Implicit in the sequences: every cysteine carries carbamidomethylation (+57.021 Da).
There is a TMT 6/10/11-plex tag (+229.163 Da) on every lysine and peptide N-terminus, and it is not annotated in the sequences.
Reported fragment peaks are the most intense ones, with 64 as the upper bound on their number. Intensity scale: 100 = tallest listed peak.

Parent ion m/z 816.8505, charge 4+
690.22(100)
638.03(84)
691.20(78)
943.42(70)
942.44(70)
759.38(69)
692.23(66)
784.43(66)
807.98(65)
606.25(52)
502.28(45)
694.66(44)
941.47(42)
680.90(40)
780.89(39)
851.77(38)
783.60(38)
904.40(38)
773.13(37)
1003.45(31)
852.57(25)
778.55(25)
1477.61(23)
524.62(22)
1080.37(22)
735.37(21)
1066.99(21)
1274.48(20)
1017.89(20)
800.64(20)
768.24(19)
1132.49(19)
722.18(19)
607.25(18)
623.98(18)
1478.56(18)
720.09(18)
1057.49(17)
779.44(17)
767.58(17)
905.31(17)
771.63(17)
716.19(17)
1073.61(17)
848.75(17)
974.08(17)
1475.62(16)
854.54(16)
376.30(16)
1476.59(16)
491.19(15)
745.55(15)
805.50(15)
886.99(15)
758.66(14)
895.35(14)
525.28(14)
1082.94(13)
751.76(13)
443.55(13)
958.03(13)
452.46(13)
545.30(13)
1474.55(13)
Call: unidentified
Neutral mass: 3263.373 Da

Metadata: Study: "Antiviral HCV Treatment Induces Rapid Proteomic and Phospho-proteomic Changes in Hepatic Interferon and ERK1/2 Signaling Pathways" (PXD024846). Biological source: Homo sapiens. Sample conditions: material: liver biopsy; clinical group: chronic hepatitis C virus infection; treatment: before and after direct-acting antiviral therapy mixed in TMT plex. Instrument: Orbitrap Fusion. Fragment masses are of low resolution, good to about 0.5 m/z.